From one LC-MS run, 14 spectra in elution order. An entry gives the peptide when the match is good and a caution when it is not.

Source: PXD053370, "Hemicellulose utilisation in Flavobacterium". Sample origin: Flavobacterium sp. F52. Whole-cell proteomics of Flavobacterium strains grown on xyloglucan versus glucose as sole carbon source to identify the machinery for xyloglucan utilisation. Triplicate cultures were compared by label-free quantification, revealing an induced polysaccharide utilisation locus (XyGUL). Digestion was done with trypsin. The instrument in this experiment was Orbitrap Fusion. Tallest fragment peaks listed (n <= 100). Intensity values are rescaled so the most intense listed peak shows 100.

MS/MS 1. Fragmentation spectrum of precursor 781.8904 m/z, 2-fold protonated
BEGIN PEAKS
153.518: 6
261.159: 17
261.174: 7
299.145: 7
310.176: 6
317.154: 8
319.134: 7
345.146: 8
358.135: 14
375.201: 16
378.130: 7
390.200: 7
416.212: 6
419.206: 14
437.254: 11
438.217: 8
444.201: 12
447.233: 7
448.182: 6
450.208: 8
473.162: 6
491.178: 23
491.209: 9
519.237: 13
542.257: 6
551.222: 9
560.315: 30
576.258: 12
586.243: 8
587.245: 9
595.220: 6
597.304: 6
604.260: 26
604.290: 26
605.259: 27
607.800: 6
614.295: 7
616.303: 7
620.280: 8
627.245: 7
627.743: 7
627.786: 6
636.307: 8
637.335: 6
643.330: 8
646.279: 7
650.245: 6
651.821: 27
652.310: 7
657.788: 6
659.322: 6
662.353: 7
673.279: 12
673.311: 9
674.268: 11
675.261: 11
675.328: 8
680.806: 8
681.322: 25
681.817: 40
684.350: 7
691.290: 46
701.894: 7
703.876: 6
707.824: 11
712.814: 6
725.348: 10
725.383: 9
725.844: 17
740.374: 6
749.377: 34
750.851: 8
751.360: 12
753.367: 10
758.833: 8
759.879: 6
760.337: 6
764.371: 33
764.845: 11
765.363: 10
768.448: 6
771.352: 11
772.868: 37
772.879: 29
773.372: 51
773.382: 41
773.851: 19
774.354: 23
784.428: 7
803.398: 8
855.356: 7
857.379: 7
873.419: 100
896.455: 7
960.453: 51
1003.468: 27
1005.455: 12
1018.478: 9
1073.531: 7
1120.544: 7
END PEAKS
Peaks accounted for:
ion	m/z
y3	390.200
y4	519.237
y5	620.280
y9	1003.468
y14^2	725.348
b2	261.159
b4	375.201
b6	560.315
b13^2	651.821
y7-H2O	774.354
y12-H2O^2	614.295
parent-H2O^2	772.879
parent-NH3^2	773.382
y14^2 isotope	725.844
Leading candidate: LFGGGKPNATTEENK
Assignment confidence: very strong, 99%
Competing matches: n/a
Molecular formula: C67H107N19O24; Monoisotopic mass: 1561.7736 Da; Explained intensity: 19%; Cleavages seen: 8 of 14
Probably mixed in: NSSSDISPTAGQM(ox)PR (2+, m/z 782.35): y3 419.206, b7 691.290, y8 873.419, y9 960.453, y10 1073.531

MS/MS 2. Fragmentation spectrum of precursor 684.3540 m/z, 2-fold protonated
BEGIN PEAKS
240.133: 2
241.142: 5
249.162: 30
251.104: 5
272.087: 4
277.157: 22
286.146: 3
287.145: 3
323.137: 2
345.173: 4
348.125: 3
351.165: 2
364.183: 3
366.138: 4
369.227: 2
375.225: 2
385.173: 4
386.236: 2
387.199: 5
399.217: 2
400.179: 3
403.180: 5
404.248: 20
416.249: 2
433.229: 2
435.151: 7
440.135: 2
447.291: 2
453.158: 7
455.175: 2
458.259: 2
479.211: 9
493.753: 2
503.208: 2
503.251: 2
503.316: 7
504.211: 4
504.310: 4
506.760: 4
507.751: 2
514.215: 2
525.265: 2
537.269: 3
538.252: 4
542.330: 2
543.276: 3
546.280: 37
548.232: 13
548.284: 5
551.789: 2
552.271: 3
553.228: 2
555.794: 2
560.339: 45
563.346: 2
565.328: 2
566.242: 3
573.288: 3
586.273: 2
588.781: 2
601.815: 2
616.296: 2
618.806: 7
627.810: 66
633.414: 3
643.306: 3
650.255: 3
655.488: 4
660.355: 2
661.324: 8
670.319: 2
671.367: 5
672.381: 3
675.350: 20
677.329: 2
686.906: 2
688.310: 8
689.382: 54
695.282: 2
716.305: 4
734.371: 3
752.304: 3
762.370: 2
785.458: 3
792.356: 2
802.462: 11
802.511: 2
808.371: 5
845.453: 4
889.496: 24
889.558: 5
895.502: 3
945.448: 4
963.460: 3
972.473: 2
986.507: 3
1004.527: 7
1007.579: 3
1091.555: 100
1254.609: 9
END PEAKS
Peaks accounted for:
ion	m/z
y3	404.248
y4	503.316
y5	560.339
y6	689.382
y7	802.462
y8	889.496
y9	1004.527
y10	1091.555
y10^2	546.280
y11	1254.609
y11^2	627.810
b2	277.157
b3	364.183
b4	479.211
b5	566.242
b7	808.371
y3-H2O	386.236
y5-H2O	542.330
y6-H2O	671.367
y9-H2O	986.507
y9-H2O^2	493.753
y10-H2O^2	537.269
y11-H2O^2	618.806
b5-H2O	548.232
b6-H2O	661.324
a2	249.162
parent-H2O^2	675.350
int(SDSI)	403.180
int(YSDS)	453.158
Leading candidate: IYSDSIEGVKEK
Assignment confidence: very strong, 99%
Competing matches: n/a
Molecular formula: C60H98N14O22; Monoisotopic mass: 1366.6980 Da; Explained intensity: 72%; Cleavages seen: 9 of 11

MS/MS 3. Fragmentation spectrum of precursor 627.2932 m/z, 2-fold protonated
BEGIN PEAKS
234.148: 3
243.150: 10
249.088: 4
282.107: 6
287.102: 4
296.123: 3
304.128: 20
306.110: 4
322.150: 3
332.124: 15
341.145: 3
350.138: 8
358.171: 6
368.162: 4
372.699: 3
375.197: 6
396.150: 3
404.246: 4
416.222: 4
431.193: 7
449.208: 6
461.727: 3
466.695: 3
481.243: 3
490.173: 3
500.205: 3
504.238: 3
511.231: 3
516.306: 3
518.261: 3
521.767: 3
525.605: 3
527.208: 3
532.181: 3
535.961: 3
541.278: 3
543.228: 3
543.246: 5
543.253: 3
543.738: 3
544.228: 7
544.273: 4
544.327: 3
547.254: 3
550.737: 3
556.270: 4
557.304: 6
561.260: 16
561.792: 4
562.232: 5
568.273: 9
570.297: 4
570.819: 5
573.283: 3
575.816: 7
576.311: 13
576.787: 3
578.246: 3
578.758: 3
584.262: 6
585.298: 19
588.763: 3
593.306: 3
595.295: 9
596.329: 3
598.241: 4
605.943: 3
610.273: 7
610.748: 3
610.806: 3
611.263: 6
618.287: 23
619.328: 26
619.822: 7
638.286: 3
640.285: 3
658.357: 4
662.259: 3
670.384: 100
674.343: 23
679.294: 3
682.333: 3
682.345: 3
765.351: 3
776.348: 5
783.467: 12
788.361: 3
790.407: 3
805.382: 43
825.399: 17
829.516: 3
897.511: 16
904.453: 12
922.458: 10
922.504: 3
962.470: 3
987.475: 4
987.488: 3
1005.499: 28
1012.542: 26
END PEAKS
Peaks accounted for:
ion	m/z
y3	375.197
y4	504.238
y5	561.260
y6	674.343
y7	805.382
y8	904.453
y9	1005.499
b2	249.088
b3	350.138
b4	449.208
y3-NH3	358.171
y5-H2O	543.253
y5-NH3	544.228
y7-NH3	788.361
y9-H2O	987.488
b3-H2O	332.124
b4-H2O	431.193
b5-H2O	562.232
parent-CH4SO^2	595.295
parent-H2O^2	618.287
Leading candidate: TM(ox)TVMLGENNK
Assignment confidence: very strong, 99%
Competing matches: n/a
Molecular formula: C50H88N14O19S2; Monoisotopic mass: 1252.5792 Da; Explained intensity: 30%; Cleavages seen: 7 of 10

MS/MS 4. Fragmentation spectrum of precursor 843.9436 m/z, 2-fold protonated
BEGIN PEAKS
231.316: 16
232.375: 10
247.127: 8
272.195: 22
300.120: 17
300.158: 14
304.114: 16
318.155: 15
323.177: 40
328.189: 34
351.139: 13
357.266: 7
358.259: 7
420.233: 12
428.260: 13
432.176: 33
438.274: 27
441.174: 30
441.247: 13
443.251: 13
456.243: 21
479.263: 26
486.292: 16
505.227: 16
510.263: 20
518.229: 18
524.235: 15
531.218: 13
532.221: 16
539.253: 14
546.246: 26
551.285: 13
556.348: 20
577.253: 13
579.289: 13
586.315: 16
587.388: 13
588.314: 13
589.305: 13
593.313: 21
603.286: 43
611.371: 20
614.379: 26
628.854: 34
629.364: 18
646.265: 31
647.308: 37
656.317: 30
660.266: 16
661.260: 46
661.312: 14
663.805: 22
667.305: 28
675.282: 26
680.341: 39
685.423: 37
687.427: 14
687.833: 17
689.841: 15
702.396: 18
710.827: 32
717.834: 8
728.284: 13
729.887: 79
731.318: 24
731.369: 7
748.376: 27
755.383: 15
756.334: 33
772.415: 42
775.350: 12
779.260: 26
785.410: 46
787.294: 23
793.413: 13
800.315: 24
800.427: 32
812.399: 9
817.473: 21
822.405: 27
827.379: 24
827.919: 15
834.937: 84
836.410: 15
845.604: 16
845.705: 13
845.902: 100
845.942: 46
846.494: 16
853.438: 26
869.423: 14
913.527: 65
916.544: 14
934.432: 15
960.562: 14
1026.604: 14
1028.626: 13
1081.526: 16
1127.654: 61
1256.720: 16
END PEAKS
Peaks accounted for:
ion	m/z
y4	486.292
y5	614.379
y6	685.423
y8	913.527
y9	1026.604
y10	1127.654
y11	1256.720
y11^2	628.854
y13^2	729.887
b6	661.260
b7-H2O	756.334
b8-H2O	869.423
parent-H2O^2	834.937
Leading candidate: EVSDETILDAKEPLK
Assignment confidence: very strong, 99%
Competing matches: n/a
Molecular formula: C73H123N17O28; Monoisotopic mass: 1685.8723 Da; Explained intensity: 22%; Cleavages seen: 8 of 14

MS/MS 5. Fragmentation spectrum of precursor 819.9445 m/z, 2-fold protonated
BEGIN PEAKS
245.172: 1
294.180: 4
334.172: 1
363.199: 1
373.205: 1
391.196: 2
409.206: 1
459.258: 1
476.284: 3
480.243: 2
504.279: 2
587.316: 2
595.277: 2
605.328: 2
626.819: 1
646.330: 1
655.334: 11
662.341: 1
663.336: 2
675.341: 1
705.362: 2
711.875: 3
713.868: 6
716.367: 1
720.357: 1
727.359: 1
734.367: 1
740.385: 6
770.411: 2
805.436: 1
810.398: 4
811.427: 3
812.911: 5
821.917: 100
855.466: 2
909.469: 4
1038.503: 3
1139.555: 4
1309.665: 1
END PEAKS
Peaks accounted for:
ion	m/z
y3	373.205
y7	855.466
y12^2	713.868
y13^2	770.411
y12-NH3^2	705.362
parent-NH3^2	811.427
Leading candidate: VINQETVFHVVEPK
Assignment confidence: strong, 90%
Competing matches: n/a
Molecular formula: C75H119N19O22; Monoisotopic mass: 1637.8777 Da; Explained intensity: 8%; Cleavages seen: 4 of 13

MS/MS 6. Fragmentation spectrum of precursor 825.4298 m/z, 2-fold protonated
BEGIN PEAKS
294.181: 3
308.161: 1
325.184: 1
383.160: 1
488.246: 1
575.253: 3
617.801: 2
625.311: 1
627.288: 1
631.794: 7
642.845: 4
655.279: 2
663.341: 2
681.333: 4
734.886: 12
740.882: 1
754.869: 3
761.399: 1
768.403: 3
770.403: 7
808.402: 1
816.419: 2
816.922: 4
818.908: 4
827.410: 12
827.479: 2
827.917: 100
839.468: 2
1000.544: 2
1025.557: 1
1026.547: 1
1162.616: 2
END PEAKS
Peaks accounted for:
ion	m/z
y7	839.468
y8	1025.557
y9	1162.616
y10^2	663.341
y12^2	768.403
b3	325.184
b4	488.246
b5	625.311
b3-NH3	308.161
parent-H2O^2	816.419
parent-NH3^2	816.922
Leading candidate: NPLYHWTHLELAR
Assignment confidence: strong, 90%
Competing matches: n/a
Molecular formula: C77H112N22O19; Monoisotopic mass: 1648.8474 Da; Explained intensity: 11%; Cleavages seen: 5 of 12

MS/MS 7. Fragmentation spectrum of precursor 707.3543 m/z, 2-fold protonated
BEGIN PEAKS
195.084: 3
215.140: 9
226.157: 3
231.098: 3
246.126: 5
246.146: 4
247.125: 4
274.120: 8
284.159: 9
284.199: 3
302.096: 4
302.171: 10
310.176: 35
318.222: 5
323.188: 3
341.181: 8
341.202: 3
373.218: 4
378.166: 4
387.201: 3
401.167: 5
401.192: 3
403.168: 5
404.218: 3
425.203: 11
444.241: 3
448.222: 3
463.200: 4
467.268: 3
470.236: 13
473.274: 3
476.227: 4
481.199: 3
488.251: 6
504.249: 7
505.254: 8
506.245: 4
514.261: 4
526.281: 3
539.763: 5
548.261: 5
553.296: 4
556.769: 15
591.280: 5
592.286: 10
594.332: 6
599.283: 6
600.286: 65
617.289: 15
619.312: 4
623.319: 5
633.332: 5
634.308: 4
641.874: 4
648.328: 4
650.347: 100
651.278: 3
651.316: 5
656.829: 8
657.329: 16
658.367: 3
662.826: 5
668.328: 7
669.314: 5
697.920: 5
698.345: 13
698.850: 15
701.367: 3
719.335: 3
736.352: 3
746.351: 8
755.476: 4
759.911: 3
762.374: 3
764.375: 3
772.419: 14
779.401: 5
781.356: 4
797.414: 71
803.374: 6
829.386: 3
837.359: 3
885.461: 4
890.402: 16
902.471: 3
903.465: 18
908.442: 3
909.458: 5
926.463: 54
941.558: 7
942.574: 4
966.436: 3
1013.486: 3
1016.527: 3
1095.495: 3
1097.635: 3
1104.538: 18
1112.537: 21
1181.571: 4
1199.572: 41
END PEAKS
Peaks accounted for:
ion	m/z
y2	310.176
y6	797.414
y7	926.463
y8^2	514.261
b3	387.201
b4	488.251
b5	617.289
b9	1104.538
y7-H2O	908.442
y8-H2O^2	505.254
b4-H2O	470.236
b5-H2O	599.283
parent-H2O^2	698.345
parent-NH3^2	698.850
Leading candidate: LWSTENPYLYK
Assignment confidence: strong, 90%
Competing matches: n/a
Molecular formula: C68H96N14O19; Monoisotopic mass: 1412.6976 Da; Explained intensity: 29%; Cleavages seen: 4 of 10

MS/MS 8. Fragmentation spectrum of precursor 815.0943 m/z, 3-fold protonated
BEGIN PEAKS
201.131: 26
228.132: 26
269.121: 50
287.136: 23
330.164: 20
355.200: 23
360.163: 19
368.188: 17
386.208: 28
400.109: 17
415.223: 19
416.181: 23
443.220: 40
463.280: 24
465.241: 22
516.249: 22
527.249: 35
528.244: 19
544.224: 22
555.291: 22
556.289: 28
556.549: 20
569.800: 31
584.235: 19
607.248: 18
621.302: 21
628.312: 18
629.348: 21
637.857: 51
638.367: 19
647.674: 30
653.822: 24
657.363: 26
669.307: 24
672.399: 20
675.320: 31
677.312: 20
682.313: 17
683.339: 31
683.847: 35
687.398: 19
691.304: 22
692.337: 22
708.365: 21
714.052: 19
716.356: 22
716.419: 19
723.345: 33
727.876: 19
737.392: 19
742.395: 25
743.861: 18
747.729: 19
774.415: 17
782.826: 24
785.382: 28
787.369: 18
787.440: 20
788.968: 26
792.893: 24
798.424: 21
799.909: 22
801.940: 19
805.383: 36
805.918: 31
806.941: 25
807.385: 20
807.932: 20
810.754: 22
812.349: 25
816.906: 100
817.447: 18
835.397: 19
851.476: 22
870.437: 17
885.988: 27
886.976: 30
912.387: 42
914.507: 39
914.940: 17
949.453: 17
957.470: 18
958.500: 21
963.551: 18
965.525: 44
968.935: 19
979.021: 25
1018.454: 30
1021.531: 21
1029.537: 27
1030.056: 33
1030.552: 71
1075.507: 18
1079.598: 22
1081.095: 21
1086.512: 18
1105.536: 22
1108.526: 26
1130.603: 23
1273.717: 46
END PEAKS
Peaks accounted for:
ion	m/z
y11	1273.717
y16^2	885.988
y17^2	914.507
y19^2	1029.537
b3	287.136
b4	386.208
b10	957.470
b3-H2O	269.121
b4-H2O	368.188
Leading candidate: NATVETGANVNVPLFINEGDKIK
Assignment confidence: strong, 90%
Competing matches: n/a
Molecular formula: C107H175N29O36; Monoisotopic mass: 2442.2755 Da; Explained intensity: 11%; Cleavages seen: 6 of 22

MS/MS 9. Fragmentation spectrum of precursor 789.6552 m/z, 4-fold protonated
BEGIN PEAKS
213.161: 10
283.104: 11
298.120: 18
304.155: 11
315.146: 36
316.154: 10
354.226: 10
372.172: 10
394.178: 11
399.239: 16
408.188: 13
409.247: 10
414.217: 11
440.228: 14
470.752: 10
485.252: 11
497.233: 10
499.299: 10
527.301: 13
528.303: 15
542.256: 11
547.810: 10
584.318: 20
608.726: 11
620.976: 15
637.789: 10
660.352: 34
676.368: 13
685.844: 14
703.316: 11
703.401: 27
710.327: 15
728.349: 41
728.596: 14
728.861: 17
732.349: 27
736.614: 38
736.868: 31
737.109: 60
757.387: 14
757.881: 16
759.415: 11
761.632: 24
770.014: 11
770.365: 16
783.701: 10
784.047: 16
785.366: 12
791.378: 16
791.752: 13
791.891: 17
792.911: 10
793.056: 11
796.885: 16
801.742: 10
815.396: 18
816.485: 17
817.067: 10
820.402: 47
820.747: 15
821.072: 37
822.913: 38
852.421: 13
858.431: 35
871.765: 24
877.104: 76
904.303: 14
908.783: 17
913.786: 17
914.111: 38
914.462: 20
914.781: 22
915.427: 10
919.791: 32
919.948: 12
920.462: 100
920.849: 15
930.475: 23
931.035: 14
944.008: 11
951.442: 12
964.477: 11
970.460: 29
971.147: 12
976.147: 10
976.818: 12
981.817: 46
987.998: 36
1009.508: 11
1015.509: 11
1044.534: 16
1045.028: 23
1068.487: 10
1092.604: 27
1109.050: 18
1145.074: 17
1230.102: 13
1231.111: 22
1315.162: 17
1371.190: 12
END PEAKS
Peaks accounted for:
ion	m/z
y6	703.401
y7	816.485
y9	1092.604
y14^2	822.913
y16^2	930.475
y17^2	987.998
y18^2	1044.534
y19^2	1109.050
y22^2	1230.102
y22^3	820.402
y24^2	1315.162
y24^3	877.104
y25^3	919.791
y26^3	981.817
y26^4	736.614
b2	213.161
b3	399.239
b4	527.301
b5	584.318
a4	499.299
int(WQGI)	485.252
y26^4 isotope	736.868
y18^2 isotope	1045.028
Leading candidate: LVWQGIGNAEIDSKPDNPEEFINNSIKK
Assignment confidence: strong, 90%
Competing matches: n/a
Molecular formula: C140H219N37O46; Monoisotopic mass: 3154.5935 Da; Explained intensity: 31%; Cleavages seen: 13 of 27

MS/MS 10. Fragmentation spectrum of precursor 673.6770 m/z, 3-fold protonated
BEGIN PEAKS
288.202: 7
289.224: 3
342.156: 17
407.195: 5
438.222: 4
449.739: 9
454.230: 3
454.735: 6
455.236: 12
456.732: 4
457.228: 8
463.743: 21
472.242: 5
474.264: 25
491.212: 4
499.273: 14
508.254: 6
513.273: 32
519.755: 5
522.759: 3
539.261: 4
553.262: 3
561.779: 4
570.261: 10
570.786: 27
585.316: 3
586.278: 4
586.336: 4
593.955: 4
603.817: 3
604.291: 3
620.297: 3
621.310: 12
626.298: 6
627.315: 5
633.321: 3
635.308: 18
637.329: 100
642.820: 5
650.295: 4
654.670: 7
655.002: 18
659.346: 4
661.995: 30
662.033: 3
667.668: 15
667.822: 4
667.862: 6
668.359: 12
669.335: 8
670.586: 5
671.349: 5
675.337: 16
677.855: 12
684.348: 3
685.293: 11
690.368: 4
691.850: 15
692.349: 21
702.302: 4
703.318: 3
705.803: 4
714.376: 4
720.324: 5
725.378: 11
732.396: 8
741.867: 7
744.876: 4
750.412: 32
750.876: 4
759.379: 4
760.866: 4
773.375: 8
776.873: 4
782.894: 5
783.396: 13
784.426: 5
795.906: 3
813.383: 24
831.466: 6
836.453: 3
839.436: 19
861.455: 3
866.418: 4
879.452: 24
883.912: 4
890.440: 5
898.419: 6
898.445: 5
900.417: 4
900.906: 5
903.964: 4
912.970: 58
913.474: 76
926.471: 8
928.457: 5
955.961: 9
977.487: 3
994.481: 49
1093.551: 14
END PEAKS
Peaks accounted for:
ion	m/z
y2	288.202
y4	474.264
y5	637.329
y6	750.412
y7	879.452
y8	994.481
y9	1093.551
y10^2	603.817
y11^2	667.862
y12^2	725.378
y13^2	782.894
y14^2	839.436
y15^2	912.970
y16^3	654.670
b3	342.156
b4	455.236
b5	570.261
b6	685.293
b7	813.383
b7^2	407.195
b8	926.471
b8^2	463.743
b9^2	513.273
b10^2	570.786
b11^2	635.308
b12^2	691.850
b13^2	773.375
b15^2	866.418
y5-NH3	620.297
y6-H2O	732.396
y11-NH3^2	659.346
y15-H2O^2	903.964
b8-H2O^2	454.735
b10-H2O^2	561.779
b11-H2O^2	626.298
parent-H2O^3	667.668
int(LVDE)	457.228
int(LDDK)	472.242
int(FLDD)	491.212
b12^2 isotope	692.349
y15^2 isotope	913.474
Leading candidate: GHFLDDKLVDELYGEIR
Assignment confidence: very strong, 99%
Competing matches: n/a
Molecular formula: C91H139N23O29; Monoisotopic mass: 2018.0109 Da; Explained intensity: 68%; Cleavages seen: 14 of 16

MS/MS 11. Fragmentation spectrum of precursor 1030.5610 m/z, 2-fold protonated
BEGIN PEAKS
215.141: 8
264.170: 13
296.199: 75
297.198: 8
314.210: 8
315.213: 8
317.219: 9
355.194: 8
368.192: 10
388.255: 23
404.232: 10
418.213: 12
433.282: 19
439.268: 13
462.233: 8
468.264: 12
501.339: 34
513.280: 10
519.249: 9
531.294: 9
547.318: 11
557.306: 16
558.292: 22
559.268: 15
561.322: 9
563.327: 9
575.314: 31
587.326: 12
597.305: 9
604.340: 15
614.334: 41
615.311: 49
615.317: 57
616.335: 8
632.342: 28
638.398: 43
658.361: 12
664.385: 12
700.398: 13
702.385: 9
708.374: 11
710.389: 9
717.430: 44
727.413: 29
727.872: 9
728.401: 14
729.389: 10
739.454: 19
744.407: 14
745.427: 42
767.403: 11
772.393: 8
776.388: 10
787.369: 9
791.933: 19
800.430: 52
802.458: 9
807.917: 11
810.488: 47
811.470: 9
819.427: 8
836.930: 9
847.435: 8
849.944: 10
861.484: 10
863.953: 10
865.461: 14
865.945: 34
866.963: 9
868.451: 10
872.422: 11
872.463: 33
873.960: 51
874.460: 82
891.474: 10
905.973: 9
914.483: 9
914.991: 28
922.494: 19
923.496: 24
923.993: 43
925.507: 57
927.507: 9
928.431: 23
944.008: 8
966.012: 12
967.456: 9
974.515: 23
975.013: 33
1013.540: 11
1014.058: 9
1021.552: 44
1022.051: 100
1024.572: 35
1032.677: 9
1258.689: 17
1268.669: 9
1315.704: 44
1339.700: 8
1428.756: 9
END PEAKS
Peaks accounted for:
ion	m/z
y3	317.219
y4	388.255
y5	501.339
y6	638.398
y7	739.454
y8	810.488
y9	925.507
y10	1024.572
y12	1258.689
y13	1315.704
y13^2	658.361
y16^2	800.430
y17^2	873.960
y18^2	923.496
b2	215.141
b3	314.210
b5	575.314
b6	632.342
b7	745.427
b8	802.458
b16^2	836.930
b17^2	872.463
y17-NH3^2	865.461
y18-H2O^2	914.483
y18-NH3^2	914.991
b3-H2O	296.199
b5-H2O	557.306
b5-NH3	558.292
b6-H2O	614.334
b6-NH3	615.311
b7-H2O	727.413
b7-NH3	728.401
b17-NH3^2	863.953
a7	717.430
parent-H2O^2	1021.552
parent-NH3^2	1022.051
int(VFNG)	418.213
int(TVFN)	462.233
y17^2 isotope	874.460
y18^2 isotope	923.993
Leading candidate: ITVFNGLGSFVDATHIAVAK
Assignment confidence: very strong, 99%
Competing matches: n/a
Molecular formula: C95H150N24O27; Monoisotopic mass: 2059.1102 Da; Explained intensity: 63%; Cleavages seen: 15 of 19

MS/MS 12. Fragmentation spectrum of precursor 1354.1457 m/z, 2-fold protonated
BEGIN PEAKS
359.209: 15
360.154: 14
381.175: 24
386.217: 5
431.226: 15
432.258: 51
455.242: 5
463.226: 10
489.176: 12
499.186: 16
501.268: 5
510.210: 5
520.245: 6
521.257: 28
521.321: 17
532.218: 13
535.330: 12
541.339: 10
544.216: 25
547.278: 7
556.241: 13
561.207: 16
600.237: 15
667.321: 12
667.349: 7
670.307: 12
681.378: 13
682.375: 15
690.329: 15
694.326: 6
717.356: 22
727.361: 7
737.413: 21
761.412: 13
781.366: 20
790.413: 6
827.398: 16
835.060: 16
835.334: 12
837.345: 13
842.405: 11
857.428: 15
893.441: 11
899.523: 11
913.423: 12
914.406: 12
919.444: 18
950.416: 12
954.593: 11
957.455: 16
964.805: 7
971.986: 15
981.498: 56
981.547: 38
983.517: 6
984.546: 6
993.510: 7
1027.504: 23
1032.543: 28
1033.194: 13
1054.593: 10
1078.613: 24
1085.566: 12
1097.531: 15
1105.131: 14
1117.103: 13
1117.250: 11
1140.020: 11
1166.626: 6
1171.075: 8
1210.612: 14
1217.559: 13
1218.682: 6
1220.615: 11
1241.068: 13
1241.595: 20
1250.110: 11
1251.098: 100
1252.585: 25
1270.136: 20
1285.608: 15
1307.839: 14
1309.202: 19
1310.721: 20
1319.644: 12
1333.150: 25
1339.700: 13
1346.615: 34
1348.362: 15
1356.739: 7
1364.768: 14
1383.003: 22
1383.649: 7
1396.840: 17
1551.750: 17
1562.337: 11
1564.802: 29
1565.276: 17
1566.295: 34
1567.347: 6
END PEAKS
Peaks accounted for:
ion	m/z
y4	432.258
y5	547.278
y7	761.412
y9	981.498
y14	1551.750
y22^2	1250.110
b5	520.245
b6	667.321
b7	781.366
b12	1383.649
y22-NH3^2	1241.595
Leading candidate: AHPDVFNMMLQVLDDGYLTDSLGR
Assignment confidence: strong, 90%
Competing matches: n/a
Molecular formula: C118H183N31O38S2; Monoisotopic mass: 2706.2782 Da; Explained intensity: 14%; Cleavages seen: 10 of 23

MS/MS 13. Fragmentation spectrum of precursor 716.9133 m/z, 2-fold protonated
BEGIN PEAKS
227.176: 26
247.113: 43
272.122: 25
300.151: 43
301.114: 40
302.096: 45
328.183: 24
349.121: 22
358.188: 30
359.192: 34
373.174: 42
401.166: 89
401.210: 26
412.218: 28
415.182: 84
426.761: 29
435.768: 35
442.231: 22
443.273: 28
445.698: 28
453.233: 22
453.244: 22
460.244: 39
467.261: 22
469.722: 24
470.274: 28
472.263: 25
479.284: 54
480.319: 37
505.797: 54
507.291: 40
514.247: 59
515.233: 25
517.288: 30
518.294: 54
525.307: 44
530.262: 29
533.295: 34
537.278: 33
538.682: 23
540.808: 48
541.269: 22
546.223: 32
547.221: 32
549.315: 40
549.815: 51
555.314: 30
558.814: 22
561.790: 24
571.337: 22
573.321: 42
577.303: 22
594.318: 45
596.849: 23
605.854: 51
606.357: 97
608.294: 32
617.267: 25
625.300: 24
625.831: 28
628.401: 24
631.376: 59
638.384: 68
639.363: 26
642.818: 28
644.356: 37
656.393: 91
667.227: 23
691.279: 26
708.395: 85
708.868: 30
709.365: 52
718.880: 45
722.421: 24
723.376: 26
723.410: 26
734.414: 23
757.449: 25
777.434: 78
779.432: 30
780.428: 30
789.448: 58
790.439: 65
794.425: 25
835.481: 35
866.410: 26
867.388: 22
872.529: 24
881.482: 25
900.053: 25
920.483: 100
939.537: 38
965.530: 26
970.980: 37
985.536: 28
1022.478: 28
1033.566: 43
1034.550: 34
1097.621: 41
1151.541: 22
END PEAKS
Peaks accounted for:
ion	m/z
y8	777.434
b2	227.176
b6	656.393
b7	757.449
b5-H2O	525.307
b6-H2O	638.384
b6-NH3	639.363
b9-H2O	939.537
b11-H2O	1097.621
a6	628.401
parent-NH3^2	708.395
Leading candidate: LLNTTITLSASLVS
Assignment confidence: weak, 60%
Competing matches: n/a
Probably mixed in: VDGELMASLGNSIK (2+, m/z 717.37): b3 272.122, b4 401.166, b5 514.247, y5 518.294, y6 631.376, y8 789.448, y9 920.483, y10 1033.566

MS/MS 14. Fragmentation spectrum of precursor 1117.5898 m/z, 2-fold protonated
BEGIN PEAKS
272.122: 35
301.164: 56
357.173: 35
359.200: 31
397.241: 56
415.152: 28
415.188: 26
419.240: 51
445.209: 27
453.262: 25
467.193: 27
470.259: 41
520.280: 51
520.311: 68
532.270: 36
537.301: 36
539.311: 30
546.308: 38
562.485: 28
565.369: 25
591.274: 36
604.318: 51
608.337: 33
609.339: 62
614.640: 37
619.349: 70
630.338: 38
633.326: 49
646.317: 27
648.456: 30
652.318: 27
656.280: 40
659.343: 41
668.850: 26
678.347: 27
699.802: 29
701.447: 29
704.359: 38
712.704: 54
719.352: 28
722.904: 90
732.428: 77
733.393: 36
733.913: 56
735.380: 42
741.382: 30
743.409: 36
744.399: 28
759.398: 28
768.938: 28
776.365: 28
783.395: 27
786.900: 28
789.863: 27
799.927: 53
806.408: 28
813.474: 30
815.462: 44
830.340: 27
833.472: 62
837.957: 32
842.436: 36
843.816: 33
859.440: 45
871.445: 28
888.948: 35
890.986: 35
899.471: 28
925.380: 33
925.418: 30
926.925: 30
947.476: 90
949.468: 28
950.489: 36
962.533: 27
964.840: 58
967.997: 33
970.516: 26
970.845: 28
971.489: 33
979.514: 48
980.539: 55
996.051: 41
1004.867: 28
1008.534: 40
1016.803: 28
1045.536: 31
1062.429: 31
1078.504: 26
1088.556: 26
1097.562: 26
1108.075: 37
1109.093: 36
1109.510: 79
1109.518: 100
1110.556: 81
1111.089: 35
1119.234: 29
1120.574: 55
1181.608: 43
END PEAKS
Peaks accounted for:
ion	m/z
y4	537.301
y5	608.337
y7	842.436
y17^2	979.514
b6	732.428
b7	833.472
b8	980.539
y17-H2O^2	970.516
b7-H2O	815.462
b8-H2O	962.533
Leading candidate: LYKDVLTFGQNLSFAYINK
Assignment confidence: very strong, 99%
Competing matches: n/a
Molecular formula: C106H160N24O29; Monoisotopic mass: 2233.1783 Da; Explained intensity: 11%; Cleavages seen: 7 of 18